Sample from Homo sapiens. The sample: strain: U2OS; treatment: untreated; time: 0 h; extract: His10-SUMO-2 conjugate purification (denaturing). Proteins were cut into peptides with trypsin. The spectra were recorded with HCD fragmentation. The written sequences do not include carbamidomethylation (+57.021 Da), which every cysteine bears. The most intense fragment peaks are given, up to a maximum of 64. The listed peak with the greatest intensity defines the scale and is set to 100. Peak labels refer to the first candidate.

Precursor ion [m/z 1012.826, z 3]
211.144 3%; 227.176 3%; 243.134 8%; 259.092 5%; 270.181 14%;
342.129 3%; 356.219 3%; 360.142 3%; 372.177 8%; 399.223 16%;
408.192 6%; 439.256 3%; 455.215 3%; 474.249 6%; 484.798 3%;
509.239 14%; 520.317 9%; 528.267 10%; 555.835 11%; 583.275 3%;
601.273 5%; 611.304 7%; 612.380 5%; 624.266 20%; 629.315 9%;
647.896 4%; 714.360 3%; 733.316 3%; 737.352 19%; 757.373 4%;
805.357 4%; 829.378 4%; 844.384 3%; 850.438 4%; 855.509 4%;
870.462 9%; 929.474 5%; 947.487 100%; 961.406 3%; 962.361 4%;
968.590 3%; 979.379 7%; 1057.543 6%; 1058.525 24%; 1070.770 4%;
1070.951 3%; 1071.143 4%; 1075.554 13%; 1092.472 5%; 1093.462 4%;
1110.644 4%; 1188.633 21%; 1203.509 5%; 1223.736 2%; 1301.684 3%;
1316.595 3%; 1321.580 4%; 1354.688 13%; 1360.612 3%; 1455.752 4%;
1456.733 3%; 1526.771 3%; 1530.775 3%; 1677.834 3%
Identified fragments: PI internal (211.144); LL internal (227.176); LE internal (243.134); EE internal (259.092); b2 (270.181); EET-H2O internal (342.129); EET internal (360.142); LEE internal (372.177); b3 (399.223); y3 (408.192); PIID internal (439.256); y8^2 (474.249); y4 (509.239); b4 (528.267); b5-H2O (611.304); y5 (624.266); b5 (629.315); y6 (737.352); b6 (757.373); y7 (850.438); b7 (870.462); y8-H2O (929.474); y8 (947.487); y9-H2O (1057.543); y9-NH3 (1058.525); y9 (1075.554); y10 (1188.633); y13 (1530.775)
What it could be:
* [Carbamyl]-LLEETQLDMNEFDNLLQPIIDTCTK (confidence 99%)
PTMs: carbamylation on the N-terminus; Elemental formula: C130H210N32O47S2; Theoretical neutral mass: 3035.4468 Da; Bond coverage: 15 of 24; Source protein: Calcium homeostasis endoplasmic reticulum protein (CHERP, Q8IWX8); Position in protein: 146-170; Species: Homo sapiens; Observed mass: 3035.456 Da